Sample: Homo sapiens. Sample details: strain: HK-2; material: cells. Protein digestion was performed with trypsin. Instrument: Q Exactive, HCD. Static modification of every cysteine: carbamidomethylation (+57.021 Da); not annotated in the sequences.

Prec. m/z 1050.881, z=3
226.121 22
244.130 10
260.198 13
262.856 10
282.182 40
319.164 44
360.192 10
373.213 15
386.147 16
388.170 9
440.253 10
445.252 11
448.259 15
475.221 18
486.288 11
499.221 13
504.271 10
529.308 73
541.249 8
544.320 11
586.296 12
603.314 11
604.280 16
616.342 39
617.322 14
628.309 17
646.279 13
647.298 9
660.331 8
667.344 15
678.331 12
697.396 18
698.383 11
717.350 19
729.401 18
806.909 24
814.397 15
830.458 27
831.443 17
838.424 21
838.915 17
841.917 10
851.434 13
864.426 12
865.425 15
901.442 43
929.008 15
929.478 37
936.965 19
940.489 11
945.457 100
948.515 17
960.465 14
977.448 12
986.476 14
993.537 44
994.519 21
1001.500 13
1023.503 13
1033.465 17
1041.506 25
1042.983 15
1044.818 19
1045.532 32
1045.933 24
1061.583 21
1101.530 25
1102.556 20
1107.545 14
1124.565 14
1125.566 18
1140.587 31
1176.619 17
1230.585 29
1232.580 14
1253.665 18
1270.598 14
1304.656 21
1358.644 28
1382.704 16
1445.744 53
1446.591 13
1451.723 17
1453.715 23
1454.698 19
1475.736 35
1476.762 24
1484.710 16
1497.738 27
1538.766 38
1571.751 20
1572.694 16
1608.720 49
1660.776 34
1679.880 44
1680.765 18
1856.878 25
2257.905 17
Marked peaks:
ion	m/z
y9	948.52
y10	1061.58
y11	1176.62
y12	1304.66
y13	1451.72
y14	1538.77
y15++	838.42
y27++	1497.74
b5	628.31
b8	940.49
b13	1475.74
b14++	806.91
b22++	1232.58
y17-H2O++	929.48
b7-H2O	851.43
b9-H2O	1023.50
b10-NH3++	586.30
b15-NH3++	841.92
Suggested sequence: RQVEDLQATFSSIHSFQDLSSSILAQSR (prob. 0.90)
Modifications: none | Formula: C135H216N40O47 | Matched intensity: 18% | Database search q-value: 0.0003 | Order not fixed by the main ion series: Q2-D5, L6-A8, T9-I13, I23-R28